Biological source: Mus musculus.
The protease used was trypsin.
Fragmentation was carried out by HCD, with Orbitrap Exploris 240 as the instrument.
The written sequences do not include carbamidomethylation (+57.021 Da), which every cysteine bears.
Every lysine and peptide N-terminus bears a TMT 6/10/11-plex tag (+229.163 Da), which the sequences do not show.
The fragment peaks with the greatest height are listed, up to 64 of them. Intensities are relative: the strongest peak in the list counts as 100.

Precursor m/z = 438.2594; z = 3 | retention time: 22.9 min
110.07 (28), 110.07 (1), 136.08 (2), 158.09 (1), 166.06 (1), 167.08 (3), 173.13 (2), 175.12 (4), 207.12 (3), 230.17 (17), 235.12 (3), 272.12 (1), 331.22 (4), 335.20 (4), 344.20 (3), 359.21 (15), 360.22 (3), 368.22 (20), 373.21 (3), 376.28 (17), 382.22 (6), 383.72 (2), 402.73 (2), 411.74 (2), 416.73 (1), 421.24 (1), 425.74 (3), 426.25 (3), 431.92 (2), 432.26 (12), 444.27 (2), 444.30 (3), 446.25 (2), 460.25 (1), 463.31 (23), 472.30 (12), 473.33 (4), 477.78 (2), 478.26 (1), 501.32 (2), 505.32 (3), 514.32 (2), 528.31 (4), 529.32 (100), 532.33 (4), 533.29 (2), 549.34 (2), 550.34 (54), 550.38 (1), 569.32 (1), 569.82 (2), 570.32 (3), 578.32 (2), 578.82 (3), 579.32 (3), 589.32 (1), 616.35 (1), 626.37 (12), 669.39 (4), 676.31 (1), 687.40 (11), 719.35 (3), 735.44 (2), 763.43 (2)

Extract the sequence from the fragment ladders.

Taking the precursor at m/z 438.2594 with its charge of 3+, we get a neutral mass of 1311.756 Da.

y ions: C-terminus first, starting mass water plus a proton (19.018):
y1 376.28: +357.26 = K(+229.16)
y2 463.31: +87.03 = S
y3 550.34: +87.03 = S
y4 687.40: +137.06 = H
From: last y ion; to: whole peptide (MH+); difference: 625.36 = a gap (residues unknown)

b ladder (N-terminus first), start = proton (1.007):
b1 359.21: +358.20 = E with the terminal +229.16
b2 472.30: +113.09 = L/I
b3 529.32: +57.02 = G
b4 626.37: +97.05 = P
b5 763.43: +137.06 = H
Whole peptide (MH+, less water) minus the last b ion: 531.32 = a gap (residues unknown)

The matched sequence, ELGPHSSK, has a theoretical mass of 1311.755 Da. Note that the steps do not separate L from I.

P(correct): 0.99
Marked peaks: y1 = 376.28; y2 = 463.31; y3 = 550.34; y4 = 687.40; y4(2+) = 344.20; y6(2+) = 421.24; y7(2+) = 477.78; b1 = 359.21; b2 = 472.30; b3 = 529.32; b4 = 626.37; b5 = 763.43; b5(2+) = 382.22; b6(2+) = 425.74; y3-H2O = 532.33; y4-H2O = 669.39; y4-H2O(2+) = 335.20; y5-H2O(2+) = 383.72; b5-H2O(2+) = 373.21; b6-H2O(2+) = 416.73; b7-H2O(2+) = 460.25; a1 = 331.22; a2 = 444.30; a3 = 501.32; a5 = 735.44; precursor-H2O(3+) = 432.26; internal PH-CO = 207.12; internal PH = 235.12; immonium H = 110.07; whole tag = 230.17